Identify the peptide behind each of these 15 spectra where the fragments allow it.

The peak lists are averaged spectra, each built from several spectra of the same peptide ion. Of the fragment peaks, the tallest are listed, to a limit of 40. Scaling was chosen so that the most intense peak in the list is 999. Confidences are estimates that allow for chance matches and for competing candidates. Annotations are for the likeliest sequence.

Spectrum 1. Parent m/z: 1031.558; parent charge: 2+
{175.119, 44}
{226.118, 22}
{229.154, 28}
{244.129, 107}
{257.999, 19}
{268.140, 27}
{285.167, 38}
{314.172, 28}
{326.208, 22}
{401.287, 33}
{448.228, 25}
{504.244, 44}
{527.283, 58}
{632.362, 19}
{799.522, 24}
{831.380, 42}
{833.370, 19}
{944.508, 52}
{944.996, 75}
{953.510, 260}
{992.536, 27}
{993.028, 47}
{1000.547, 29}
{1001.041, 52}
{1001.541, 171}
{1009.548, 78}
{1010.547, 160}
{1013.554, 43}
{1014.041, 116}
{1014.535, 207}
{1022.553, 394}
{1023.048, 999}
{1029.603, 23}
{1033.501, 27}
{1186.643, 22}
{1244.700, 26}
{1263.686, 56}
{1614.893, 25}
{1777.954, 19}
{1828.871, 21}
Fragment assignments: 175.12 y1+ | 268.14 b2-NH3+ | 285.17 b2+ | 401.29 y3+ | 448.23 b3+ | 527.28 b4-H2O+ | 799.52 y6+ | 944.51 b15++ | 945.00 b15++ isotope | 1022.55 precursor-H2O++ | 1023.05 precursor-NH3++ | 1029.60 y8+ | 1033.50 b8+ | 1614.89 y13+ | 1777.95 y14+
Potential peptides: {"QRYPVYPETERLEIIR": "very likely"}

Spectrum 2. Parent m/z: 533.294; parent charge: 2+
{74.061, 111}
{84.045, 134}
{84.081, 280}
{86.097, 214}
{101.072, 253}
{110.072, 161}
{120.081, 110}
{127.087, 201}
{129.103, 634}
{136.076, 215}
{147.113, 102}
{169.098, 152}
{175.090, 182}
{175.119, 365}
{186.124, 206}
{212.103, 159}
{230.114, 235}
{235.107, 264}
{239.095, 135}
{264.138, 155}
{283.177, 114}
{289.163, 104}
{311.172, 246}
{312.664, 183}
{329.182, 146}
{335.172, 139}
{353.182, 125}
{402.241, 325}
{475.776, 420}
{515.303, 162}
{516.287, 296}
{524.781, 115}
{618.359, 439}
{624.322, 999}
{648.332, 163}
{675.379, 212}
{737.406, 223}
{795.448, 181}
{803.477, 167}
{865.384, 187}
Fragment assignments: 74.06 T immonium | 86.10 L/I immonium | 101.07 a2+ | 110.07 H immonium | 175.12 y1+ | 212.10 b3-H2O+ | 230.11 b3+ | 264.14 y5++ | 311.17 b4-H2O+ | 312.66 y6++ | 329.18 b4+ | 524.78 precursor-NH3++ | 624.32 y6+ | 737.41 y7+
Potential peptides: {"GATVLPHGTGR": "very likely"}

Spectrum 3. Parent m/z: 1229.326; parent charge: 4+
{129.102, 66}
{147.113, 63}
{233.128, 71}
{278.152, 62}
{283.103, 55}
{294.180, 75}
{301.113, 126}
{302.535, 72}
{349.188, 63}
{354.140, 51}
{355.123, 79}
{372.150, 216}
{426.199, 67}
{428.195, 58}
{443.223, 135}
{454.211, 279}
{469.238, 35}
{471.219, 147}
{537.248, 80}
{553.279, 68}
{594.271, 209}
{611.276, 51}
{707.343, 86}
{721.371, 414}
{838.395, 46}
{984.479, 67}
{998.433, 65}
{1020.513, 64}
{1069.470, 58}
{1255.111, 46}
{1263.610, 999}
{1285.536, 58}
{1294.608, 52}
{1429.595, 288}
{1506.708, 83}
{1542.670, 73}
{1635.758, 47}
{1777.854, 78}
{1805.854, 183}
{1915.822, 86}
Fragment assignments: 129.10 y1-H2O+ | 147.11 y1+ | 278.15 y2+ | 301.11 internal N(+0.98)GQ | 349.19 y3+ | 372.15 internal N(+0.98)GQA | 537.25 y5+ | 594.27 y6+ | 707.34 y7+ | 838.40 y8+ | 1069.47 y10+ | 1285.54 y12+ | 1429.60 y14+ | 1542.67 y15+ | 1915.82 y19+
Potential peptides: {"Q(-17.03)SAAIDLRC(+57.02)VN(+0.98)MVADLWHAPAPKN(+0.98)GQAVGTNTIGSSEAC(+57.02)MLGGMAMK": "toss-up", "Q(-17.03)SAAIDLRC(+57.02)VNMVADLWHAPAPKN(+0.98)GQAVGTN(+0.98)TIGSSEAC(+57.02)MLGGMAMK": "long shot"}

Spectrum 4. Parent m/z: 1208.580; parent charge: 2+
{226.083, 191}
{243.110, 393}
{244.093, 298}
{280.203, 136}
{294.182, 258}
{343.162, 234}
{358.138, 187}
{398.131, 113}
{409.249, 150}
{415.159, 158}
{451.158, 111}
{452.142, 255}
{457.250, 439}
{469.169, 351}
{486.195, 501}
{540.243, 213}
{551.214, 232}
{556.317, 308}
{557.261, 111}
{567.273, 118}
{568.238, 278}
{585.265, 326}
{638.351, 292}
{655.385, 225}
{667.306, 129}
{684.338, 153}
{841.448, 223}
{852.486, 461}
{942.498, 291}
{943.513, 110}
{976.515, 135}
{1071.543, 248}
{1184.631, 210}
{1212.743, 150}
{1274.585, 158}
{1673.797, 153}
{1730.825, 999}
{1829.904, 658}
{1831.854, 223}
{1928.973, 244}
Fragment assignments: 226.08 b2-H2O+ | 244.09 b2+ | 294.18 y2+ | 343.16 internal DGAV | 457.25 y3+ | 556.32 y4+ | 638.35 y5-NH3+ | 655.39 y5+ | 841.45 y7+ | 942.50 y8+ | 943.51 y8+ isotope | 1071.54 y9+ | 1184.63 y10+
Potential peptides: {"QDGAVVGC(+57.02)TALC(+57.02)IETGEVVYFK": "very likely"}

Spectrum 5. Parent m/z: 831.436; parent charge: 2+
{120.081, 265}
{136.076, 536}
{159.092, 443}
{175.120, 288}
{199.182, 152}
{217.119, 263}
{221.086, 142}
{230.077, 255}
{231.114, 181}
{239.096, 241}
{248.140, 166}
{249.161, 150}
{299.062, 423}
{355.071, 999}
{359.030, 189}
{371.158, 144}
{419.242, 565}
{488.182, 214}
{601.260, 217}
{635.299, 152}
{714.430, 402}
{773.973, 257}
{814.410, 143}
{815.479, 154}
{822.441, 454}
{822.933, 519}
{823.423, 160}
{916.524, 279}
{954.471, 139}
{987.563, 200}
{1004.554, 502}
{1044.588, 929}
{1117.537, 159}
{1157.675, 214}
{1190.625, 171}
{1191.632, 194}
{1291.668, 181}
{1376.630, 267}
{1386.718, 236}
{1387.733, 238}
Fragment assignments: 120.08 F immonium | 175.12 y1+ | 230.08 internal ND | 248.14 a2+ | 419.24 y3+ | 488.18 b4-NH3+ | 601.26 b5-NH3+ | 714.43 y6+ | 815.48 y7+ | 822.44 precursor-H2O++ | 822.93 precursor-NH3++ | 823.42 precursor-NH3++ isotope | 916.52 y8+ | 987.56 y9+ | 1044.59 y10+ | 1157.68 y11+
Potential peptides: {"QFNDIGATTPVVPFR": "near certain"}

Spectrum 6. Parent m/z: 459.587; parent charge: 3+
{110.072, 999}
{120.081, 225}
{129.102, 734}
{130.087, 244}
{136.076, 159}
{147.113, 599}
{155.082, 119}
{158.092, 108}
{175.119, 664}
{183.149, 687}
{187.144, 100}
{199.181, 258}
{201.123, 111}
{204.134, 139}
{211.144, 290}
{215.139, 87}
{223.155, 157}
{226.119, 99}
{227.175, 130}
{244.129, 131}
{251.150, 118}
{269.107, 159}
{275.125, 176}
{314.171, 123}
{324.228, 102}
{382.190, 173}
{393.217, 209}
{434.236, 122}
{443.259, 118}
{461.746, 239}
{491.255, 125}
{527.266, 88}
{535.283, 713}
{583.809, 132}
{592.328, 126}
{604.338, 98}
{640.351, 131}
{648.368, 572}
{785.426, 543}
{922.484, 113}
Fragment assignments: 110.07 H immonium | 158.09 y1-NH3+ | 175.12 y1+ | 183.15 a2+ | 187.14 internal IT-CO | 199.18 internal LL-CO | 211.14 b2+ | 215.14 internal IT | 223.16 internal HI-CO | 227.18 internal LL | 251.15 internal HI | 269.11 internal MH | 275.13 internal HH | 324.23 b3+ | 382.19 internal LMH | 393.22 y7++ | 434.24 y4+ | 461.75 y8++ | 527.27 y9++ | 535.28 y5+ | 583.81 y10++ | 592.33 b5+ | 640.35 y11++ | 648.37 y6+ | 785.43 y7+ | 922.48 y8+
Potential peptides: {"PLLMHHITATSR": "near certain"}

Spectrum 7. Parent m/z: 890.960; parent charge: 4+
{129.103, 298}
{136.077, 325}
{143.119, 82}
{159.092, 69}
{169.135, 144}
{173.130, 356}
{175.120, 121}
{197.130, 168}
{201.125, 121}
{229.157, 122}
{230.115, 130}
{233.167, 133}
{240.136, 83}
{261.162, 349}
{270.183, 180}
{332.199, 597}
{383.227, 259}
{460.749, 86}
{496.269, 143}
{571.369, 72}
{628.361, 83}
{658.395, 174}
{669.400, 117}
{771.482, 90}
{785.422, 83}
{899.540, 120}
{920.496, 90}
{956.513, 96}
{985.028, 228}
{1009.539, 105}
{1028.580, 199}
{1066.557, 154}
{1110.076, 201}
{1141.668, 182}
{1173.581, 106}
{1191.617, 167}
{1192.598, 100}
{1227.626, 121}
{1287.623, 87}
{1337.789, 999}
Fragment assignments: 136.08 Y immonium | 175.12 y1+ | 460.75 b9-H2O++ | 496.27 b10-H2O++ | 785.42 y13++ | 920.50 b9-H2O+ | 956.51 y16++ | 985.03 y17++ | 1009.54 b10+ | 1066.56 y18++ | 1110.08 y19++ | 1191.62 y20++
Potential peptides: {"Q(-17.03)ALGDKQLTAVAYSYGTQIAALYAERFPYNVR": "very likely"}

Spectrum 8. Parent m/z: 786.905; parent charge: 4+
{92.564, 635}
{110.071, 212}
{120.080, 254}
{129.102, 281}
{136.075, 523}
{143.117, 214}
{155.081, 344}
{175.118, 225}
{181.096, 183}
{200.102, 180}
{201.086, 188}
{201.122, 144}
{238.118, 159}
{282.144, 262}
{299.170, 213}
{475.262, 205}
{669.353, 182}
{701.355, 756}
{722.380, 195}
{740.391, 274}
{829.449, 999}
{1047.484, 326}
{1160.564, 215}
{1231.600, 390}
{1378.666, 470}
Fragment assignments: 120.08 F immonium | 155.08 internal GP | 175.12 y1+ | 200.10 b2+ | 201.09 internal AE | 201.12 internal IS | 282.14 b3-NH3+ | 299.17 b3+ | 475.26 y4+ | 669.35 b7+ | 701.36 y6+ | 722.38 b8-H2O+ | 740.39 b8+ | 829.45 y7+ | 1047.48 y9+ | 1160.56 y10+ | 1231.60 y11+ | 1378.67 y12+
Potential peptides: {"QAVAEIGAVASGISGSGPTLFALCDKPETAQR": "very likely"}

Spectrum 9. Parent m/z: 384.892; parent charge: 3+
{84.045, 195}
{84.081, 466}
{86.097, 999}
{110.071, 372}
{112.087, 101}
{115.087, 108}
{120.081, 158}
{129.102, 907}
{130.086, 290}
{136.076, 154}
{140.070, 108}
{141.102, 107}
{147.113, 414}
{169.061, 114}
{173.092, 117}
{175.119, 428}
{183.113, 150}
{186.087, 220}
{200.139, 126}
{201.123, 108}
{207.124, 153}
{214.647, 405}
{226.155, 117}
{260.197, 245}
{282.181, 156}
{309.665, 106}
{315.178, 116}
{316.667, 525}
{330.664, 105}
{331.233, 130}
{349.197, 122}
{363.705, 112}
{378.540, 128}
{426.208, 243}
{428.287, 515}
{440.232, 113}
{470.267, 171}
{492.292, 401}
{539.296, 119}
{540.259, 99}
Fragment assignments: 84.05 E-H2O immonium | 84.08 K-NH3 immonium | 86.10 L/I immonium | 129.10 y1-H2O+ | 130.09 y1-NH3+ | 147.11 y1+ | 214.65 y4++ | 260.20 y2+ | 282.18 internal PAL | 331.23 y3+ | 428.29 y4+
Potential peptides: {"PPKETTAPALK": "very likely"}

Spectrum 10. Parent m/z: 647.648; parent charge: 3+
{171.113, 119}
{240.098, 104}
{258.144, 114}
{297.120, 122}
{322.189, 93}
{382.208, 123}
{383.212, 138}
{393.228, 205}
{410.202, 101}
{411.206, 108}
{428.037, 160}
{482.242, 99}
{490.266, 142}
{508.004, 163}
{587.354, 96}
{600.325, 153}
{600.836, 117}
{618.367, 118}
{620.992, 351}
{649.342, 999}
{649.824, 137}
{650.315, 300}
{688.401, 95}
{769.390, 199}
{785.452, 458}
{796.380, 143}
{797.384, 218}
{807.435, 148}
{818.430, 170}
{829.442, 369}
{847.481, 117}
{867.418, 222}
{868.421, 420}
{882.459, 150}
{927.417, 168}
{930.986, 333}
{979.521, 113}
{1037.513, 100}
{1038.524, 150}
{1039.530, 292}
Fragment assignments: 490.27 y9++ | 769.39 y7+ | 882.46 y8+ | 979.52 y9+
Potential peptides: {"PQY(+79.97)IKDHPIYYAGPAK": "toss-up"}

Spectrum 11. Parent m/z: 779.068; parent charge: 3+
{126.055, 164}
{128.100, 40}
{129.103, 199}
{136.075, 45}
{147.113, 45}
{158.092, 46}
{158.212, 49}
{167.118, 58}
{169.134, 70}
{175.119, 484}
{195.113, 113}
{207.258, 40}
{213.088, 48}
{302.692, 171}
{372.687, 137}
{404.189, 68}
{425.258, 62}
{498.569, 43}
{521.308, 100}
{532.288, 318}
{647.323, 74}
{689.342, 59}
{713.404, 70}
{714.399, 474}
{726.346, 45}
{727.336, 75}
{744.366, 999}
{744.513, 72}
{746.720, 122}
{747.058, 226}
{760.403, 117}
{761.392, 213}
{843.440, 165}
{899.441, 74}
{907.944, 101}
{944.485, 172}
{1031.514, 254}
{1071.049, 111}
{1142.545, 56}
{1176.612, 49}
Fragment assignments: 158.09 y1-NH3+ | 167.12 a2+ | 175.12 y1+ | 195.11 b2+ | 213.09 internal PN(+0.98) | 372.69 y6++ | 404.19 y3+ | 521.31 b5+ | 532.29 y4+ | 647.32 y5+ | 726.35 y6-H2O+ | 727.34 y6-NH3+ | 744.37 y6+ | 746.72 y20+++ | 747.06 y20+++ isotope | 843.44 y7+ | 899.44 y16-NH3++ | 907.94 y16++ | 944.49 y8+ | 1031.51 y9+ | 1071.05 y19++ | 1142.55 y10-NH3+ | 1176.61 b11+
Potential peptides: {"PPPTKPVETQTQSTVPN(+0.98)KNDR": "near certain"}

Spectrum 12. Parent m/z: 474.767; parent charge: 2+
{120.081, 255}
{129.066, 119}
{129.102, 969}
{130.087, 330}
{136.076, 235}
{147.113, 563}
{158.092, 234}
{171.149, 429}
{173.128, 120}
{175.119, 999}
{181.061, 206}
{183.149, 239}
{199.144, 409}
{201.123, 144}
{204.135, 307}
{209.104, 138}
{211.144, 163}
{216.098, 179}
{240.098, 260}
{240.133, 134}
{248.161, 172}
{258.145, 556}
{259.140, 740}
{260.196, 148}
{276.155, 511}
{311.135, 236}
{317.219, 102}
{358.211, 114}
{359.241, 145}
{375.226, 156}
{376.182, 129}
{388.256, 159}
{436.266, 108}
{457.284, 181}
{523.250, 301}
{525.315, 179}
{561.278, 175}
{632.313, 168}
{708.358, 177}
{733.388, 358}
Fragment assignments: 129.10 y1-H2O+ | 130.09 y1-NH3+ | 147.11 y1+ | 204.14 y2+ | 240.10 b2+ | 311.14 b3+ | 317.22 y3+ | 388.26 y4+ | 525.32 y5+ | 561.28 b5+ | 632.31 b6+
Potential peptides: {"Q(-17.03)QAIHAIGK": "near certain"}

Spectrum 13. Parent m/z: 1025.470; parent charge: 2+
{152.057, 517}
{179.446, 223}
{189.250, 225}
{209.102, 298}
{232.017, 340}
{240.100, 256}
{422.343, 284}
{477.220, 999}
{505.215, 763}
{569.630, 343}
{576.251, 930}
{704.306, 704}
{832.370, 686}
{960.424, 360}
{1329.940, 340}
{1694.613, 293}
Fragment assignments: 209.10 internal HA | 240.10 b2+ | 477.22 a4+ | 505.22 b4+ | 576.25 b5+ | 704.31 b6+ | 832.37 b7+ | 960.42 b8+
Potential peptides: {"Q(-17.03)QQHAQQQTAGADASANNAK": "very likely"}

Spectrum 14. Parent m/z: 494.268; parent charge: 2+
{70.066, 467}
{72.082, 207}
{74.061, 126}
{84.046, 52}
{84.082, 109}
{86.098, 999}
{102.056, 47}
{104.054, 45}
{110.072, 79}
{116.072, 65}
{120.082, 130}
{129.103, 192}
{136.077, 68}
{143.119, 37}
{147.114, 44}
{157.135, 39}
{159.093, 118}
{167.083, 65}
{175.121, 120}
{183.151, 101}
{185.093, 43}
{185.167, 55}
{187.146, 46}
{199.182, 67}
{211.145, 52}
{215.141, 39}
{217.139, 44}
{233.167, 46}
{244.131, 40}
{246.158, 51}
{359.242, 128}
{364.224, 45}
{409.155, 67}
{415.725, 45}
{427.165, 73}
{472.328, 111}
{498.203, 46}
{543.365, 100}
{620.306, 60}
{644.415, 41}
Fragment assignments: 74.06 T immonium | 84.05 a1+ | 86.10 L/I immonium | 104.05 M immonium | 175.12 y1+ | 246.16 y2+ | 359.24 y3+ | 427.17 b4-H2O+ | 472.33 y4+ | 498.20 b5-H2O+ | 543.37 y5+ | 644.42 y6+
Potential peptides: {"Q(-17.03)MTTAIIAR": "near certain"}

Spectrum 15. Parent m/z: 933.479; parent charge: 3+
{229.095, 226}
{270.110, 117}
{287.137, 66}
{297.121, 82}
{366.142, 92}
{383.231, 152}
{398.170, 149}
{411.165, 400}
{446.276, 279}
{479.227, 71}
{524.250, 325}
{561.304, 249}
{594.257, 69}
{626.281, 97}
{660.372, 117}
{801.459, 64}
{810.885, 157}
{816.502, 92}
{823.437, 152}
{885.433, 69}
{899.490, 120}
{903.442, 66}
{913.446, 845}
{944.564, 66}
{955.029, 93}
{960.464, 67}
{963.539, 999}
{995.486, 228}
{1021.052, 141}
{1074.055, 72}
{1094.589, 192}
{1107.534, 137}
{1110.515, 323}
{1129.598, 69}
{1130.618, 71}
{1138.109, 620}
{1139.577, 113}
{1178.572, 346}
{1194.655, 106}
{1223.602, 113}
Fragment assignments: 229.10 internal GGN | 297.12 b4+ | 411.17 b5+ | 524.25 b6+ | 594.26 b7-NH3+ | 816.50 y7+ | 944.56 y8+ | 955.03 y16-NH3++ | 963.54 y16++ | 1021.05 y17++ | 1094.59 y18++ | 1129.60 y19-NH3++ | 1138.11 y19++ | 1194.66 y20++
Potential peptides: {"Q(-17.03)AGGNISFDPNIRSDLWQSEALLRK": "very likely"}

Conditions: Derived from Escherichia coli. Fragmentation = HCD.